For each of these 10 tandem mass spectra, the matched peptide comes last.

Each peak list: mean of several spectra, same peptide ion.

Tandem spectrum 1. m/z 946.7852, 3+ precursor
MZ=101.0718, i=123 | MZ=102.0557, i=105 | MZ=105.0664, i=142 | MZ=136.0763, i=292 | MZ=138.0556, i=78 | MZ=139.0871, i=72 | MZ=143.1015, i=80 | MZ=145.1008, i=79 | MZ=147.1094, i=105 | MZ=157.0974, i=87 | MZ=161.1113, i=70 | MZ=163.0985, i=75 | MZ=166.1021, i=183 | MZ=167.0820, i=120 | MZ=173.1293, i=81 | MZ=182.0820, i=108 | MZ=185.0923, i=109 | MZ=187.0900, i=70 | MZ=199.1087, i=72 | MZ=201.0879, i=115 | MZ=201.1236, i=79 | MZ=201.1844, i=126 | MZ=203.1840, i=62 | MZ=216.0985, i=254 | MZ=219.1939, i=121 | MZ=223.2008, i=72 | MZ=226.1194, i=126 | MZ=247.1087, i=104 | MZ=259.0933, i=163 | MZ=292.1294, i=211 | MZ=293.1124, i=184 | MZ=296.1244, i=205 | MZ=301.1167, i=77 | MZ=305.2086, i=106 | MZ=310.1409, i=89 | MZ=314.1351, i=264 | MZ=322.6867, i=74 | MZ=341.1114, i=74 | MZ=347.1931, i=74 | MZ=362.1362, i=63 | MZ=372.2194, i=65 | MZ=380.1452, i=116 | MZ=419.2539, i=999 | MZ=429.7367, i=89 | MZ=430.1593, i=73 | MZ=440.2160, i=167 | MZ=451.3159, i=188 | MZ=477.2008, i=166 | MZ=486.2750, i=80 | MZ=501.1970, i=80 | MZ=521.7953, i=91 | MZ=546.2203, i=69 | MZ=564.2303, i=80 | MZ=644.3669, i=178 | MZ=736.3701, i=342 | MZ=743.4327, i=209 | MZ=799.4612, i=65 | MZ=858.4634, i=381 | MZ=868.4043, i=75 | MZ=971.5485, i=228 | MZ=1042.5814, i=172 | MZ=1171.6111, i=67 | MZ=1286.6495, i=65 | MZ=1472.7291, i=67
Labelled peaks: 101.0718 (imm(Q)), 102.0557 (imm(E)), 136.0763 (imm(Y)), 182.0820 (y1), 292.1294 (y2-H2O), 293.1124 (y2-NH3), 296.1244 (PSE-H2O internal), 301.1167 (DNA internal), 305.2086 (cleaved tag), 310.1409 (y2), 314.1351 (PSE internal), 380.1452 (y3-NH3), 419.2539 (b1), 430.1593 (AEDN internal), 440.2160 (PQVD internal), 477.2008 (PSEY internal), 564.2303 (PSEYS internal), 644.3669 (b3), 743.4327 (b4), 858.4634 (b5), 971.5485 (b6), 1042.5814 (b7), 1171.6111 (b8), 1286.6495 (b9)
Likeliest peptide: [iTRAQ8plex]-NPQVDIAEDNAFFPSEYSLSQY, 90%
Intensity explained: 53%

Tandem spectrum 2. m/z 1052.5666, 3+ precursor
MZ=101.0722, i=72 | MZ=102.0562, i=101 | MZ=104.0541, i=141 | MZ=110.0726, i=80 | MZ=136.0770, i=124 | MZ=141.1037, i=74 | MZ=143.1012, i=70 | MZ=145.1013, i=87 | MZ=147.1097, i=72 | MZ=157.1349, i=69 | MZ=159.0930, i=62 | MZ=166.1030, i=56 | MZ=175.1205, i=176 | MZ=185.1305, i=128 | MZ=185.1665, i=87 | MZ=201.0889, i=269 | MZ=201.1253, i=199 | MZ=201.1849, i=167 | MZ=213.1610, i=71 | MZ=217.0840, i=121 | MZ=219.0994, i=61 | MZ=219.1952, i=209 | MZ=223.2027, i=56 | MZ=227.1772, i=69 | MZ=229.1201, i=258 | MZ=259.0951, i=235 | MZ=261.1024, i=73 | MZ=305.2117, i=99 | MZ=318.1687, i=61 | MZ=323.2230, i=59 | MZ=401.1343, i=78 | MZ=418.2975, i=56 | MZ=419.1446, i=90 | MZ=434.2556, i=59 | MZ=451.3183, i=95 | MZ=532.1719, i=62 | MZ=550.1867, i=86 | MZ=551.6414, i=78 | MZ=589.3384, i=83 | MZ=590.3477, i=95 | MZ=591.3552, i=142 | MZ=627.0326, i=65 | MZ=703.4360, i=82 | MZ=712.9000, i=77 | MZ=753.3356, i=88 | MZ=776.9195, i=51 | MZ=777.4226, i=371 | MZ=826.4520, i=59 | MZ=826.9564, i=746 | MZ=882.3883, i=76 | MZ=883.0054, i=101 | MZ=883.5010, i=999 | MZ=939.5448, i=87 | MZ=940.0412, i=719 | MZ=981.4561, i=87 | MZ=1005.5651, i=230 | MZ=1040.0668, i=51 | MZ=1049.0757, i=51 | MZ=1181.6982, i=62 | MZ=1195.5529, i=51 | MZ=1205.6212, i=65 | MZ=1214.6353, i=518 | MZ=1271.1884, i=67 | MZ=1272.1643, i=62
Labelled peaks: 102.0562 (imm(E)), 104.0541 (imm(M)), 157.1349 (LA-CO internal), 185.1305 (LA internal), 185.1665 (VL-CO internal), 201.0889 (y2-H2O), 201.1253 (ID-CO internal), 213.1610 (VL internal), 217.0840 (SE internal), 219.0994 (y2), 227.1772 (LI internal), 229.1201 (ID internal), 259.0951 (EE internal), 305.2117 (cleaved tag), 318.1687 (y3), 419.1446 (SESD internal), 591.3552 (b5(2+)), 712.9000 (b7(2+)), 777.4226 (b8(2+)), 826.9564 (b9(2+)), 883.5010 (b10(2+)), 940.0412 (b11(2+)), 1005.5651 (b12(2+)), 1040.0668 (b13-H2O(2+)), 1049.0757 (b13(2+)), 1181.6982 (b5), 1205.6212 (b16-H2O(2+)), 1214.6353 (b16(2+))
Likeliest peptide: [iTRAQ8plex]-SEK[iTRAQ8plex]IDNEEVLIMSESDILAIVEA, 99%
Intensity explained: 67%

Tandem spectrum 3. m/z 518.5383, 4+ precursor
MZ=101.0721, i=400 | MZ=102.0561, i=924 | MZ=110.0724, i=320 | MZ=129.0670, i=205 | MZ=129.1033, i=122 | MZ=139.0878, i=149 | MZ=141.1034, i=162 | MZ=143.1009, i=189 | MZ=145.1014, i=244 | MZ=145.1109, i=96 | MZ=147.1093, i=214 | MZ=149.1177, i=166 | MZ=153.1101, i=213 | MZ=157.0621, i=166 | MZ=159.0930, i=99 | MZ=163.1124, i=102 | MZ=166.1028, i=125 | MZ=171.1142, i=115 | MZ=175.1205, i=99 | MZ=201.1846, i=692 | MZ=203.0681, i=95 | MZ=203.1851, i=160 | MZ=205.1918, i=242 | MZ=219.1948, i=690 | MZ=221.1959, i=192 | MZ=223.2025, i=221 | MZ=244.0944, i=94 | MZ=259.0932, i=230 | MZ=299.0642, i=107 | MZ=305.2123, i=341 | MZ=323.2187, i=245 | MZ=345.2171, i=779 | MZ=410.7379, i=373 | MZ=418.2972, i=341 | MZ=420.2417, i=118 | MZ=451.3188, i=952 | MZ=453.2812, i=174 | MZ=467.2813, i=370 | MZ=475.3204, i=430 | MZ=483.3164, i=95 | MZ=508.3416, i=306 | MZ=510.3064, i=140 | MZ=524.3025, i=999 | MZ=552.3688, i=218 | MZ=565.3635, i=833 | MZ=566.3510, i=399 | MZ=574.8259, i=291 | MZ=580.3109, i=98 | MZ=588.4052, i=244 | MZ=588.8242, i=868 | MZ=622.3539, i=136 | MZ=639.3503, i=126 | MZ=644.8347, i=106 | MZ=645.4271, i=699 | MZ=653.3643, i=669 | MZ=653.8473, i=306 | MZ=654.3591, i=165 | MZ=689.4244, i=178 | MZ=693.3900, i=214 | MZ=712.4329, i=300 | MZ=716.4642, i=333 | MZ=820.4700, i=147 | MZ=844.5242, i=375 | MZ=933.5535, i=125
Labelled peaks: 102.0561 (imm(E)), 305.2123 (cleaved tag), 345.2171 (b3(2+)), 410.7379 (b4(2+)), 451.3188 (y1), 467.2813 (b5(2+)), 524.3025 (b6(2+)), 566.3510 (y2), 580.3109 (b7-NH3(2+)), 588.8242 (b7(2+)), 644.8347 (b8-NH3(2+)), 689.4244 (b3), 820.4700 (b4), 933.5535 (b5)
Likeliest peptide: [iTRAQ8plex]-RLDMLNEELSDK[iTRAQ8plex], 99%
Intensity explained: 34%

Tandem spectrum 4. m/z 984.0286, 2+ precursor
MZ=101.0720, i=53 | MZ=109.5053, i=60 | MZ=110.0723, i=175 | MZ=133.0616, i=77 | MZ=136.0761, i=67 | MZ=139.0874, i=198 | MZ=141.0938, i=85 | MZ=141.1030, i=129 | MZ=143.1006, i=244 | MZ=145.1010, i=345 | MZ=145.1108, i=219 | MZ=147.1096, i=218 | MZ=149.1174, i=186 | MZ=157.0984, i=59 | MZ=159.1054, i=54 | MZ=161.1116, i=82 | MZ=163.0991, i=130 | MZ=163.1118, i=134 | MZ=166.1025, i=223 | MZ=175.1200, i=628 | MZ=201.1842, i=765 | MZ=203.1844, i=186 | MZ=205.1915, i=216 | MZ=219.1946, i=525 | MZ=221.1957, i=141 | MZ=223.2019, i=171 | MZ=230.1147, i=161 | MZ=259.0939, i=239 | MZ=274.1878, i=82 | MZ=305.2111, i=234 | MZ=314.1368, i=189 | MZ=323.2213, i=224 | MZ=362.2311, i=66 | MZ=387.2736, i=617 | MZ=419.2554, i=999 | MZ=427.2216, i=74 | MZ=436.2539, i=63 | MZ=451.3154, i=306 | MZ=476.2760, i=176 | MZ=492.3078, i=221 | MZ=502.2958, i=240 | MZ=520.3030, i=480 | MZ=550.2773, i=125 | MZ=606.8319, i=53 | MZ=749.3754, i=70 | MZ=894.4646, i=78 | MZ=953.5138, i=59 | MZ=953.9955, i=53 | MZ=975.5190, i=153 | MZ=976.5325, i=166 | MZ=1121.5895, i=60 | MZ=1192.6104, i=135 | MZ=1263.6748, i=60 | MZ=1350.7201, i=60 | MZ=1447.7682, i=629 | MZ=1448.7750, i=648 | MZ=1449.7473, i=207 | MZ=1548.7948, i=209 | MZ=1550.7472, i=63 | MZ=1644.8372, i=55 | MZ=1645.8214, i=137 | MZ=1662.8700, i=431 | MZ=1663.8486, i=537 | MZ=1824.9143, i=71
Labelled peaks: 136.0761 (imm(Y)), 175.1200 (y1), 230.1147 (SAA internal), 274.1878 (y2), 305.2111 (cleaved tag), 387.2736 (y3), 419.2554 (b1), 492.3078 (a2), 502.2958 (y4), 520.3030 (b2), 894.4646 (y8), 975.5190 (parent-NH3(2+)), 1121.5895 (y10), 1192.6104 (y11), 1263.6748 (y12), 1350.7201 (y13), 1447.7682 (y14), 1448.7750 (y14 iso1), 1548.7948 (y15)
Likeliest peptide: [iTRAQ8plex]-NTPSAANISAYADIVR, 99%
Intensity explained: 42%

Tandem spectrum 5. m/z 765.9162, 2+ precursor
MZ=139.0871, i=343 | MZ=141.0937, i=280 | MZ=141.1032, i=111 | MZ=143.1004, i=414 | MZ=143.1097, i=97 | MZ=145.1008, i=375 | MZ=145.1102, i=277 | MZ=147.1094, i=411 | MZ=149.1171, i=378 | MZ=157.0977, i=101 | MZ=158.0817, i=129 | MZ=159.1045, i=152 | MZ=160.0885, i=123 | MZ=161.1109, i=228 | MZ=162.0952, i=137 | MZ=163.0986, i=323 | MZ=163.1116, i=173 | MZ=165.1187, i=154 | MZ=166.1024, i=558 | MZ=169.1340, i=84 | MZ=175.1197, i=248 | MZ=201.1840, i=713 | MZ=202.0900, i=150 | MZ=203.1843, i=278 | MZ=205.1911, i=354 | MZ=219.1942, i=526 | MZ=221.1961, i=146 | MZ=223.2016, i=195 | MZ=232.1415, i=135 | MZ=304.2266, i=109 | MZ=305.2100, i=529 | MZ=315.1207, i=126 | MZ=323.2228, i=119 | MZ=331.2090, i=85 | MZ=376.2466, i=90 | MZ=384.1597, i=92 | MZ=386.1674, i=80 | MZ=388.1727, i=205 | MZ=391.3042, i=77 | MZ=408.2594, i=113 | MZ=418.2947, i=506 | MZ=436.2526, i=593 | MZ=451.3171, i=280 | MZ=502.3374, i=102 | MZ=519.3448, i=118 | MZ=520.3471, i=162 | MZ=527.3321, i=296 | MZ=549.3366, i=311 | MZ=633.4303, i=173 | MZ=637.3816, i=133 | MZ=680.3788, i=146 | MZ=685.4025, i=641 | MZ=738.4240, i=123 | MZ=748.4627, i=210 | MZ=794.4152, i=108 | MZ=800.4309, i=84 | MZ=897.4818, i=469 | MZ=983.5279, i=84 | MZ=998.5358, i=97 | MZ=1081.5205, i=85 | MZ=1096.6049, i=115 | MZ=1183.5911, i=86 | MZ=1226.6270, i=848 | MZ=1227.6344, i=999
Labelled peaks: 175.1197 (y1), 232.1415 (y2), 305.2100 (cleaved tag), 331.2090 (y3), 527.3321 (y5), 685.4025 (y7), 800.4309 (y8), 897.4818 (y9), 998.5358 (y10)
Likeliest peptide: [iTRAQ8plex]-PMTPDGTPVVGR, 90%
Intensity explained: 16%

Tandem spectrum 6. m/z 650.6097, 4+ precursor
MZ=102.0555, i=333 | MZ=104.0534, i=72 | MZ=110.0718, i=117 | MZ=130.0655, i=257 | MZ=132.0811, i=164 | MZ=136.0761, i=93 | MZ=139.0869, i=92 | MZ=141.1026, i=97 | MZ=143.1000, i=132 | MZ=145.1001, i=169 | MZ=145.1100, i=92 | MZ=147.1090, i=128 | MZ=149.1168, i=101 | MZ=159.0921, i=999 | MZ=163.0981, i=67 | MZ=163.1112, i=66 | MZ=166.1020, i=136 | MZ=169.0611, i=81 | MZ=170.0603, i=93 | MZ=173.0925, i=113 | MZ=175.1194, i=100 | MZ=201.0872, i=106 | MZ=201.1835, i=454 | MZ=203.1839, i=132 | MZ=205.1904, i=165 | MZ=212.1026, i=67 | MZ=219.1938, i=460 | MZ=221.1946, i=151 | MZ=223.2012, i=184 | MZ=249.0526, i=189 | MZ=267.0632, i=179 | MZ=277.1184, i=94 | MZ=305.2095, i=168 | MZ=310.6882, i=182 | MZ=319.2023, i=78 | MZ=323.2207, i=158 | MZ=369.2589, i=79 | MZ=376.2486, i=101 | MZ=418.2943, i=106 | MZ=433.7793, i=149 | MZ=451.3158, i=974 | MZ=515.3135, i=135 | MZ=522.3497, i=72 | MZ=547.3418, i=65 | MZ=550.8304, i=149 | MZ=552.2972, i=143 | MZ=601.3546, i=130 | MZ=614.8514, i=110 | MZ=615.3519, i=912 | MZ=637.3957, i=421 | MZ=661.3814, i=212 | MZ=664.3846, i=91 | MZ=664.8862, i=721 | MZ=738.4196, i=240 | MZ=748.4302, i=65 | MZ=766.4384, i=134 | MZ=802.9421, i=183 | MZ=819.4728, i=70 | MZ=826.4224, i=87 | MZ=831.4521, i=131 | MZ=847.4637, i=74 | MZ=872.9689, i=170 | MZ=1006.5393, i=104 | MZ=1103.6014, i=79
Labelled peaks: 102.0555 (imm(E)), 136.0761 (imm(Y)), 145.1001 (TA-CO internal), 159.0921 (imm(W)), 173.0925 (TA internal), 201.0872 (AE internal), 277.1184 (FE internal), 305.2095 (cleaved tag), 310.6882 (y2-NH3(2+)), 319.2023 (y2(2+)), 369.2589 (b1(2+)), 433.7793 (b2(2+)), 451.3158 (y1), 515.3135 (b3(2+)), 550.8304 (b4(2+)), 615.3519 (b5(2+)), 637.3957 (y2), 664.8862 (b6(2+)), 738.4196 (b7(2+)), 748.4302 (y3-H2O), 766.4384 (y3), 802.9421 (b8(2+)), 819.4728 (y4-H2O), 831.4521 (b9(2+)), 872.9689 (b10-H2O(2+))
Likeliest peptide: [iTRAQ8plex]-K[iTRAQ8plex]EYAEVFEGTAEWK[iTRAQ8plex], 99%
Intensity explained: 56%

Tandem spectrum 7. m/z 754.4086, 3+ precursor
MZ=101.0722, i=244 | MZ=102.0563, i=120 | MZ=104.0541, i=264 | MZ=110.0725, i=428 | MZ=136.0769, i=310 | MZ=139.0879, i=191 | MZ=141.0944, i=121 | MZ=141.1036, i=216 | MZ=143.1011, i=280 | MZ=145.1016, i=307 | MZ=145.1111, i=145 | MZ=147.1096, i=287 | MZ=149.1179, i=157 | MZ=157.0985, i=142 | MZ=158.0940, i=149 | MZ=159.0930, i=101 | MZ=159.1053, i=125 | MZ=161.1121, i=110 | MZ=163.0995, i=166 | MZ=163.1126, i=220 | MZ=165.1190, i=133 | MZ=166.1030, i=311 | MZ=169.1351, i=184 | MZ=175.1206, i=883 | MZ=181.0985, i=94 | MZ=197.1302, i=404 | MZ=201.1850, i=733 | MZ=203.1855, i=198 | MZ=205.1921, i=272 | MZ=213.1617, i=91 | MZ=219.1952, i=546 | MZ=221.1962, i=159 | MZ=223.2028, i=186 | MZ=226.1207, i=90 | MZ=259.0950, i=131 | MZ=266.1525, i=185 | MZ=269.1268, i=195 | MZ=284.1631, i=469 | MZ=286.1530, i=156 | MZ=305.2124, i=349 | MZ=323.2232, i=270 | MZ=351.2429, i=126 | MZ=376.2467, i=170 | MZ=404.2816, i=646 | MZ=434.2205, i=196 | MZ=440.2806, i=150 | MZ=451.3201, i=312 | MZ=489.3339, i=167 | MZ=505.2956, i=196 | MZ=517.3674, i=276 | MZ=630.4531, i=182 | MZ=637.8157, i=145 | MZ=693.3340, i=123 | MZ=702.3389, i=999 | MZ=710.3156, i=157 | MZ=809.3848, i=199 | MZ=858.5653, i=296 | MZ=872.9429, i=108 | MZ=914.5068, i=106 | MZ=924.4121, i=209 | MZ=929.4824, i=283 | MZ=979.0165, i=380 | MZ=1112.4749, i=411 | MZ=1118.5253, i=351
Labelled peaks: 101.0722 (imm(Q)), 102.0563 (imm(E)), 104.0541 (imm(M)), 158.0940 (y1-NH3), 175.1206 (y1), 286.1530 (y2-NH3), 305.2124 (cleaved tag), 404.2816 (b1), 434.2205 (y3), 517.3674 (b2), 630.4531 (b3), 637.8157 (y10(2+)), 693.3340 (y11-H2O(2+)), 702.3389 (y11(2+)), 858.5653 (b5), 872.9429 (y14(2+)), 914.5068 (b13(2+)), 929.4824 (y15(2+)), 1118.5253 (y9)
Likeliest peptide: [iTRAQ8plex]-VLLIDERPEEVTEMQR, 99%
Intensity explained: 36%

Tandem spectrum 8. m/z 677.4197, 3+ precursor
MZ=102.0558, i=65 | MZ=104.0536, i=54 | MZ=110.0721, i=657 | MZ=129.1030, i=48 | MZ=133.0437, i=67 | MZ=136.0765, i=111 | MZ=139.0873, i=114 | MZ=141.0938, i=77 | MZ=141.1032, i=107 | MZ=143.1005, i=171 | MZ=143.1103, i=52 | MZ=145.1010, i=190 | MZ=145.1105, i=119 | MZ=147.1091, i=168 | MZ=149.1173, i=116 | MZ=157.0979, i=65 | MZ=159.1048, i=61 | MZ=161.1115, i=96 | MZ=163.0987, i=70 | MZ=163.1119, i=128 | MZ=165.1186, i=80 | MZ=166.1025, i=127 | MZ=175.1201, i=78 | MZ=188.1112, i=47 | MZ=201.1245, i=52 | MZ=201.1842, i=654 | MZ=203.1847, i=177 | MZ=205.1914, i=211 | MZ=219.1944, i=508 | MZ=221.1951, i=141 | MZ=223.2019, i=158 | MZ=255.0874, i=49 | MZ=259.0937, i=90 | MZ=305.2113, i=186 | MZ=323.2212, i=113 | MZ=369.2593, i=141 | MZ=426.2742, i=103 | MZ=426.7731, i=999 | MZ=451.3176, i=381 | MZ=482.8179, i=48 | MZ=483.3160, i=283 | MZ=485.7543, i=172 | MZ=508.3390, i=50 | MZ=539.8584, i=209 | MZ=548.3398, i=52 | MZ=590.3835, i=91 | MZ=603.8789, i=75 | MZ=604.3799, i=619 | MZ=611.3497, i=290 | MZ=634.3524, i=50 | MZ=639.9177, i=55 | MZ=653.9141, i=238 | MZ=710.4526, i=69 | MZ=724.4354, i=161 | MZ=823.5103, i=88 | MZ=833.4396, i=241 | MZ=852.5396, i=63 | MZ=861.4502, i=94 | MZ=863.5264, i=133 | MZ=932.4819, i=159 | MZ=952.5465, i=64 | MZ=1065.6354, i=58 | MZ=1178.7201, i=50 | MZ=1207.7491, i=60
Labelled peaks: 102.0558 (imm(E)), 133.0437 (imm(C(cam))), 305.2113 (cleaved tag), 369.2593 (b1(2+)), 426.7731 (b2(2+)), 451.3176 (y1), 483.3160 (b3(2+)), 539.8584 (b4(2+)), 604.3799 (b5(2+)), 611.3497 (y2), 653.9141 (b6(2+)), 710.4526 (b7(2+)), 724.4354 (y3), 823.5103 (y4), 852.5396 (b2), 952.5465 (y5), 1065.6354 (y6), 1178.7201 (y7), 1207.7491 (b5)
Likeliest peptide: [iTRAQ8plex]-K[iTRAQ8plex]DILEVIC[Carbamidomethyl]K[iTRAQ8plex], 99%
Intensity explained: 40%

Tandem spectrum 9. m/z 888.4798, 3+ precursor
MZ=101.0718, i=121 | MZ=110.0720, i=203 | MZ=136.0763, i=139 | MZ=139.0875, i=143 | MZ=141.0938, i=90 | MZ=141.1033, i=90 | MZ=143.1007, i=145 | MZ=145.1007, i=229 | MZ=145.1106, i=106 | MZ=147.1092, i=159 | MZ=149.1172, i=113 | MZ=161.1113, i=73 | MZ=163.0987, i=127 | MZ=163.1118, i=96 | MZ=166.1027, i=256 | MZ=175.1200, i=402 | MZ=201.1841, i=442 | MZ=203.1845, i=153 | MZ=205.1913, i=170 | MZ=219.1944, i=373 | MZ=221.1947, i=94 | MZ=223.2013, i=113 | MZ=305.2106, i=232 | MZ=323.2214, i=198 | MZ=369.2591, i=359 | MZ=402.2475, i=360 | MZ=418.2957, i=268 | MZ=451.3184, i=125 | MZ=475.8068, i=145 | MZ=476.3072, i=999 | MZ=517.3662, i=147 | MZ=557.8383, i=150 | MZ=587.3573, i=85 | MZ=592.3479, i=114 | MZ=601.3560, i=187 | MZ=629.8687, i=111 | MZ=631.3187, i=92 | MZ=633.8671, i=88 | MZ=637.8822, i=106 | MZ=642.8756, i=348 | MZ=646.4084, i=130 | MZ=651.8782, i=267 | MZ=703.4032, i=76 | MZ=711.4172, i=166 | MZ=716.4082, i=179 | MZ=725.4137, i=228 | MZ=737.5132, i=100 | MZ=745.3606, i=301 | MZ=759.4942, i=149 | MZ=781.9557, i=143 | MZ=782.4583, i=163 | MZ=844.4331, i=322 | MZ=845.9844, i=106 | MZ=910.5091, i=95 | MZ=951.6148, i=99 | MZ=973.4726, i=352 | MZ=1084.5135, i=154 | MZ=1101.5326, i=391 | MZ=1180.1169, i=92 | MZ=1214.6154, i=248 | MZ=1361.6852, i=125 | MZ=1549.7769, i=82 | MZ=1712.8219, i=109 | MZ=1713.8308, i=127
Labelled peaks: 101.0718 (imm(Q)), 136.0763 (imm(Y)), 175.1200 (y1), 305.2106 (cleaved tag), 369.2591 (b1(2+)), 402.2475 (y3), 476.3072 (b3(2+)), 557.8383 (b4(2+)), 592.3479 (b5-H2O(2+)), 601.3560 (b5(2+)), 631.3187 (y5), 642.8756 (b6-H2O(2+)), 651.8782 (b6(2+)), 716.4082 (b7-H2O(2+)), 725.4137 (b7(2+)), 737.5132 (b1), 745.3606 (y6), 781.9557 (b8(2+)), 782.4583 (b8(2+) iso1), 844.4331 (y7), 845.9844 (b9(2+)), 910.5091 (b10(2+)), 951.6148 (b3), 973.4726 (y8), 1084.5135 (y9-NH3), 1101.5326 (y9), 1214.6154 (y10), 1361.6852 (y11), 1549.7769 (y13), 1712.8219 (y14), 1713.8308 (y14 iso1)
Likeliest peptide: [iTRAQ8plex]-K[iTRAQ8plex]VDYSTFLQEVNNDQVR, 99%
Intensity explained: 58%

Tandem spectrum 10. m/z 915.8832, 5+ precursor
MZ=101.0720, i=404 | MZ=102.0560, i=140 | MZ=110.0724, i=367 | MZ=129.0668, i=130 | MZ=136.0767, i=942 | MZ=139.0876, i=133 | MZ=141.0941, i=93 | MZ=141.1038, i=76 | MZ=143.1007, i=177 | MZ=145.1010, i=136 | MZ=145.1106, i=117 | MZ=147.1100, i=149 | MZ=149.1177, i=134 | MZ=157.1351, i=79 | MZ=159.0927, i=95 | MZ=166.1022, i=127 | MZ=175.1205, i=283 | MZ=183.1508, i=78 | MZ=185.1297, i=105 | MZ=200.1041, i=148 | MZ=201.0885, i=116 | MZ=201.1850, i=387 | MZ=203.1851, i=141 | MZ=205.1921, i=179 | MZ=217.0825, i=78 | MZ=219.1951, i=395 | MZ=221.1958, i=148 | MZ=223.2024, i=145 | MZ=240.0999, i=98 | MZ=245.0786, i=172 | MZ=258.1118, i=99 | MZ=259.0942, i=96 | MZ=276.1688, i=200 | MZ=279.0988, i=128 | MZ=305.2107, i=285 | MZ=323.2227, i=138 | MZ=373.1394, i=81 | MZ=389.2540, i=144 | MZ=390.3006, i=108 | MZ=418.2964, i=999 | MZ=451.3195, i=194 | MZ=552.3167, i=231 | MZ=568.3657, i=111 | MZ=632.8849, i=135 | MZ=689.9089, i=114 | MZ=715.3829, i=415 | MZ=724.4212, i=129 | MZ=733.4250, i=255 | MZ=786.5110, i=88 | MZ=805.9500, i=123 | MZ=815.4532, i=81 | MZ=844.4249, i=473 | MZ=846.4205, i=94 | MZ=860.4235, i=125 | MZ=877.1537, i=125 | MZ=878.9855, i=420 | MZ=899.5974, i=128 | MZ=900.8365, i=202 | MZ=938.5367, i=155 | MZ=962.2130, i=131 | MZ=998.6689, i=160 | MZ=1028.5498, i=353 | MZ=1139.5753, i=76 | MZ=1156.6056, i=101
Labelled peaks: 101.0720 (imm(Q)), 102.0560 (imm(E)), 110.0724 (imm(H)), 136.0767 (imm(Y)), 157.1351 (AL-CO internal), 175.1205 (y1), 185.1297 (AL internal), 200.1041 (AQ internal), 201.0885 (AE internal), 217.0825 (DE-CO internal), 240.0999 (EQ-H2O internal), 245.0786 (DE internal), 258.1118 (EQ internal), 276.1688 (y2), 279.0988 (YD internal), 305.2107 (cleaved tag), 373.1394 (DEQ internal), 389.2540 (y3), 390.3006 (a1), 418.2964 (b1), 552.3167 (y4), 568.3657 (b8(2+)), 632.8849 (b9(2+)), 689.9089 (b10(2+)), 715.3829 (y5), 724.4212 (b11-H2O(2+)), 733.4250 (b11(2+)), 786.5110 (b5), 805.9500 (b12-H2O(2+)), 844.4249 (y6), 877.1537 (b18(3+)), 878.9855 (b13(2+)), 899.5974 (b6), 900.8365 (b19(3+)), 938.5367 (b20(3+)), 962.2130 (b21(3+)), 998.6689 (b7), 1028.5498 (y8), 1139.5753 (y9-NH3), 1156.6056 (y9)
Likeliest peptide: [iTRAQ8plex]-LPASILVHENSYQPLDK[iTRAQ8plex]DALAQYDEQLAEYYLTR, 99%
Intensity explained: 71%

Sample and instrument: The material is from Escherichia coli. Spectra were acquired by HCD fragmentation.